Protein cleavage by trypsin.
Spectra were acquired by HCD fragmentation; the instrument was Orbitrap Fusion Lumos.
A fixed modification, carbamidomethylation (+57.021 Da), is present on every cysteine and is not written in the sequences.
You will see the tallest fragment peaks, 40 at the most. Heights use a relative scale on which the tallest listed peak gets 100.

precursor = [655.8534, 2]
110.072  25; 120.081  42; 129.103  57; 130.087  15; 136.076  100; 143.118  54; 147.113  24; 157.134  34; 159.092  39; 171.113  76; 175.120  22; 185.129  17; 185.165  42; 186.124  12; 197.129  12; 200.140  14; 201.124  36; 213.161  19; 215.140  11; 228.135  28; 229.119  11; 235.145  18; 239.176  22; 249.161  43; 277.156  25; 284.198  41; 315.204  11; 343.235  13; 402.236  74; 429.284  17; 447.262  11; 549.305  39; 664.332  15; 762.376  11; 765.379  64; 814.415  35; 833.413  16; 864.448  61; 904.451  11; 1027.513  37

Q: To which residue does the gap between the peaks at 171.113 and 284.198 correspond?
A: The gap is 113.085, which matches leucine or isoleucine (L/I), residue mass 113.084.

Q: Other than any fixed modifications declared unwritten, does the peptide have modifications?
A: No modification to report.

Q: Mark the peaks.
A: [(147.113, "y(1) +K"), (402.236, "y(4) +PSA"), (549.305, "y(5) +F"), (664.332, "y(6) +D"), (765.379, "y(7) +T"), (864.448, "y(8) +V"), (1027.513, "y(9) +Y"), (171.113, "b(2) +VA"), (284.198, "b(3) +L"), (447.262, "b(4) +Y"), (129.103, "y(1)-H2O"), (130.087, "y(1)-NH3"), (200.140, "y(2)-H2O"), (201.124, "y(2)-NH3"), (143.118, "a(2)"), (157.134, "internal AL-CO"), (185.129, "internal AL"), (249.161, "internal LY-CO"), (277.156, "internal LY"), (120.081, "F immonium"), (136.076, "Y immonium")]

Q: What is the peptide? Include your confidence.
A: VALYVTDFPSAK [99%]

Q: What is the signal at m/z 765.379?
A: The peak at m/z 765.379 is y(7): the last 7 residues (TDFPSAK), charge 1+.